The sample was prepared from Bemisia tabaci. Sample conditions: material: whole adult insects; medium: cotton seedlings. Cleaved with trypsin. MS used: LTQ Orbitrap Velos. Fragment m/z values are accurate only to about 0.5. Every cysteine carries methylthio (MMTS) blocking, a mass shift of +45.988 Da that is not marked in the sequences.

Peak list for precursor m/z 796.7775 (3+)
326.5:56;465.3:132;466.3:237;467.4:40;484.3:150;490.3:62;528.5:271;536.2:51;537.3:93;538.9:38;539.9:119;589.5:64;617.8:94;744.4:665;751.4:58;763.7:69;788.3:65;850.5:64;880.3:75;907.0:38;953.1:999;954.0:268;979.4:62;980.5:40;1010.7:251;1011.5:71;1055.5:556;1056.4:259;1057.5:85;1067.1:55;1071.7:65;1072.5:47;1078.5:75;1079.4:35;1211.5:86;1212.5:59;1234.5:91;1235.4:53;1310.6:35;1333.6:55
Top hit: TGPLDPAVEVVVGVPAVYLEHVK
ID confidence: confident, 99%
Chemical formula: C111H178N26O32
Monoisotopic mass: 2387.3100 Da
Precursor mass error: +0.3 ppm
Share of listed intensity explained: 70%
Cleavages seen: 11 of 22
Protein: Triosephosphate isomerase (BEMITA_LOCUS9604, A0A7S5HG25)
Measured neutral mass: 2387.311 Da
What each peak is: 528.5 [y9^2], 539.9 [b11^2], 617.8 [b13^2], 744.4 [y21^3], 788.3 [y6], 880.3 [b9], 953.1 [y18^2], 979.4 [b10], 980.5 [b10+i], 1010.7 [y19^2], 1055.5 [y9], 1056.4 [y9+i], 1067.1 [y20^2], 1078.5 [b11], 1079.4 [b11+i], 1211.5 [y11], 1212.5 [y11+i], 1234.5 [b13], 1235.4 [b13+i], 1310.6 [y12], 1333.6 [b14]